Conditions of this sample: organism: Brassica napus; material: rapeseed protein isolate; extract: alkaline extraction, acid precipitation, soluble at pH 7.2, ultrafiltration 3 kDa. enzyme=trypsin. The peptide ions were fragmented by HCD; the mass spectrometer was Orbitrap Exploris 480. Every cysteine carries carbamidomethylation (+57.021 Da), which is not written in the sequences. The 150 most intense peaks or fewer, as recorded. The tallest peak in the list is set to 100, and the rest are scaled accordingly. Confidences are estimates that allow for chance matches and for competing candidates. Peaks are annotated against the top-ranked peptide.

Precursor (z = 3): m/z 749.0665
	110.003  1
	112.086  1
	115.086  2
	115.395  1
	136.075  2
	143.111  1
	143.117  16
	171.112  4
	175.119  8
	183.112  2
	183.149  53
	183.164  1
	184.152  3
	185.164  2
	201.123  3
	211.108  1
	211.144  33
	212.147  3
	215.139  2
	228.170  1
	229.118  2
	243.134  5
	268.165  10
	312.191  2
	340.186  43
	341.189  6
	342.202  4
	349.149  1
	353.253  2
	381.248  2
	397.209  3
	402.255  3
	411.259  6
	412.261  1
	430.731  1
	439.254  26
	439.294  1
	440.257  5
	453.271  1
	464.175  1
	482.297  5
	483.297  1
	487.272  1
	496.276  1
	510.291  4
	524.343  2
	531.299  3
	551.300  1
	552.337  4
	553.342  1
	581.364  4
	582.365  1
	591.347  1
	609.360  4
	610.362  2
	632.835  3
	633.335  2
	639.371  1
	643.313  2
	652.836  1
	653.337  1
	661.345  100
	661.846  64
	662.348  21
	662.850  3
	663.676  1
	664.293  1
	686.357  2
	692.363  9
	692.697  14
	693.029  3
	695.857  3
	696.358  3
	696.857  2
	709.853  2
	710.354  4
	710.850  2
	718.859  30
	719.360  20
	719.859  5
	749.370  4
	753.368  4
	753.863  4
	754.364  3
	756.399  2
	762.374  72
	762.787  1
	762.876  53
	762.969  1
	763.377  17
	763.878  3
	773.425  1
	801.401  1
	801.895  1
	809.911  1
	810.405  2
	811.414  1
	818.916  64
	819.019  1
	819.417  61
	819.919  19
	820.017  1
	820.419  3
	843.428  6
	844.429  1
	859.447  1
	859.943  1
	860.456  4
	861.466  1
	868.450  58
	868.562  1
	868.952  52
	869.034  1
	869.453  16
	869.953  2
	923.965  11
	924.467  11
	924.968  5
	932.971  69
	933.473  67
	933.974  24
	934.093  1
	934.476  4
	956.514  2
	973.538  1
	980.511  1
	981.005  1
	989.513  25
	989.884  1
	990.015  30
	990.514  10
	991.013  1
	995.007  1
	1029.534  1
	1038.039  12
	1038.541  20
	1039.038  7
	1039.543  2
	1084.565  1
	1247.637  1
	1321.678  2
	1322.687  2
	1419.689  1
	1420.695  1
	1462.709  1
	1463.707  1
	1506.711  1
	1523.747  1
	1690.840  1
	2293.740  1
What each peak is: 175.119 is y1, 402.255 is y3, 531.299 is y4, 773.425 is y6, 860.456 is y7, 430.731 is y7^2, 973.538 is y8, 487.272 is y8^2, 551.300 is y9^2, 632.835 is y10^2, 1321.678 is y11, 661.345 is y11^2, 718.859 is y12^2, 1523.747 is y13, 762.374 is y13^2, 818.916 is y14^2, 868.450 is y15^2, 932.971 is y16^2, 989.513 is y17^2, 1038.039 is y18^2, 692.363 is y18^3, 171.112 is b2, 268.165 is b3, 381.248 is b4, 510.291 is b5, 609.360 is b6, 643.313 is y5-NH3, 756.399 is y6-NH3, 843.428 is y7-NH3, 956.514 is y8-NH3, 1084.565 is y9-NH3, 1247.637 is y10-NH3, 652.836 is y11-NH3^2, 1419.689 is y12-NH3, 709.853 is y12-H2O^2, 1506.711 is y13-NH3, 753.368 is y13-H2O^2, 753.863 is y13-NH3^2, 809.911 is y14-H2O^2, 810.405 is y14-NH3^2, 859.447 is y15-H2O^2, 859.943 is y15-NH3^2, 923.965 is y16-H2O^2, 980.511 is y17-H2O^2, 1029.534 is y18-NH3^2, 591.347 is b6-H2O, 143.117 is a2, 353.253 is a4, 482.297 is a5, 581.364 is a6, 183.112 is internal IS-H2O, 183.149 is internal LP-CO, 201.123 is internal IS, 211.108 is internal EV-H2O, 211.144 is internal LP, 215.139 is internal LE-CO, 229.118 is internal EV, 243.134 is internal LE, 340.186 is internal PLE, 342.202 is internal LEV, 349.149 is internal GYQ, 439.254 is internal PLEV, 453.271 is internal LPLE, 464.175 is internal N[+0.9840]GYQ, 552.337 is internal PLEVI, 639.371 is internal PLEVIS, 112.086 is imm. R-NH3, 136.075 is imm. Y, 184.152 is internal LP-CO isotope, 212.147 is internal LP isotope, 341.189 is internal PLE isotope, 440.257 is internal PLEV isotope, 483.297 is a5 isotope, 553.342 is internal PLEVI isotope, 582.365 is a6 isotope, 610.362 is b6 isotope, 633.335 is y10^2 isotope, 653.337 is y11-NH3^2 isotope, 661.846 is y11^2 isotope, 662.348 is y11^2 2nd isotope, 662.850 is y11^2 3rd isotope, 692.697 is y18^3 isotope, 693.029 is y18^3 2nd isotope, 710.354 is y12-H2O^2 isotope, 710.850 is y12-H2O^2 2nd isotope, 719.360 is y12^2 isotope, 719.859 is y12^2 2nd isotope, 754.364 is y13-NH3^2 isotope, 762.876 is y13^2 isotope, 763.377 is y13^2 2nd isotope, 763.878 is y13^2 3rd isotope, 819.417 is y14^2 isotope, 819.919 is y14^2 2nd isotope, 820.419 is y14^2 3rd isotope, 844.429 is y7-NH3 isotope, 861.466 is y7 isotope, 868.952 is y15^2 isotope, 869.453 is y15^2 2nd isotope, 869.953 is y15^2 3rd isotope, 924.467 is y16-H2O^2 isotope, 924.968 is y16-H2O^2 2nd isotope, 933.473 is y16^2 isotope, 933.974 is y16^2 2nd isotope, 934.476 is y16^2 3rd isotope, 981.005 is y17-H2O^2 isotope, 990.015 is y17^2 isotope, 990.514 is y17^2 2nd isotope, 991.013 is y17^2 3rd isotope, 1038.541 is y18^2 isotope, 1039.038 is y18^2 2nd isotope, 1039.543 is y18^2 3rd isotope, 1322.687 is y11 isotope, 1420.695 is y12-NH3 isotope
Best match: GLPLEVISN[+0.9840]GYQISLEEARR
Estimated confidence: 99%
Modifications: deamidation on N9
Monoisotopic mass: 2244.1750 Da
Precursor error: +1.2 ppm
Explained intensity: 96%
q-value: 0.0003
Neutral mass: 2244.178 Da
Order taken from the database: G1-L2, L15-E16, A18-R19